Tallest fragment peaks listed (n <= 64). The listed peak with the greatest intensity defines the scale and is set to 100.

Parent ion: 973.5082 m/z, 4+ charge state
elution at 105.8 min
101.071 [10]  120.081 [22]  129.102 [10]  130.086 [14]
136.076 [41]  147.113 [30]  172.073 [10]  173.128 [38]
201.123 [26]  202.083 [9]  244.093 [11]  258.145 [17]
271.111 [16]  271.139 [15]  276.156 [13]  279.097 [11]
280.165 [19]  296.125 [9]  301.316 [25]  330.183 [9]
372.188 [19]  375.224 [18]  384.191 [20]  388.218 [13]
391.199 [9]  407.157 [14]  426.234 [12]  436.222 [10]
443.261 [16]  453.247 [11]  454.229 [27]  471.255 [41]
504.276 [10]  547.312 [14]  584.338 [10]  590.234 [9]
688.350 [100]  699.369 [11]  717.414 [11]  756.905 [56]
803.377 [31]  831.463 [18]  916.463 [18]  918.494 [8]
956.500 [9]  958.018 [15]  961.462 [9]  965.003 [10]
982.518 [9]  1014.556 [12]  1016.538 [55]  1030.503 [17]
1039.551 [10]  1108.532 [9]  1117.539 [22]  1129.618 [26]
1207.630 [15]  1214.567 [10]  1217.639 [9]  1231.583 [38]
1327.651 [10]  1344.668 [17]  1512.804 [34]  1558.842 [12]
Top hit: SLGNVIDPLDVIHGVSLQGLYDQLLNSNLDPSEVEK
Confidence: almost certain
Modified residues: none
Mass error: +2.3 ppm
Intensity explained: 68%
Backbone bonds with an ion: 20 of 35
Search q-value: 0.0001
Taxon: Mus musculus
Precursor neutral mass: 3890.004 Da
Residues the ladder does not order: S1-L2, P8-D10, V11-G19, Y21-Q23, P31-E33
Marked peaks: 101.071 is immonium Q; 129.102 is y1-18; 130.086 is y1-17; 136.076 is immonium Y; 147.113 is y1; 172.073 is int. GN; 173.128 is a2; 201.123 is b2; 202.083 is int. NS; 244.093 is int. DQ; 258.145 is b3; 271.139 is int. GNV; 276.156 is y2; 279.097 is int. YD; 372.188 is b4; 375.224 is y3; 407.157 is int. YDQ; 443.261 is a5; 453.247 is b5-18; 454.229 is b5-17; 471.255 is b5; 584.338 is b6; 688.350 is y6; 699.369 is b7; 756.905 is b15-17^2+; 803.377 is y7; 916.463 is y8; 956.500 is y26^3+; 958.018 is b19^2+; 1014.556 is b20^2+; 1030.503 is y9; 1117.539 is y10; 1214.567 is y11-17; 1217.639 is b23^2+; 1231.583 is y11; 1327.651 is y12-17; 1344.668 is y12; 1512.804 is b15-17

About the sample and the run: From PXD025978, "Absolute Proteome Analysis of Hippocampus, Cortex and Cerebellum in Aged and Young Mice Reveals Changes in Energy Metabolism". Species: Mus musculus. Sample conditions: strain: C57BL/10J; extract: SDS lysate, MED FASP LysC and trypsin digest. Proteins were cut into peptides with trypsin. Fragmentation by HCD; spectra measured on Q Exactive HF.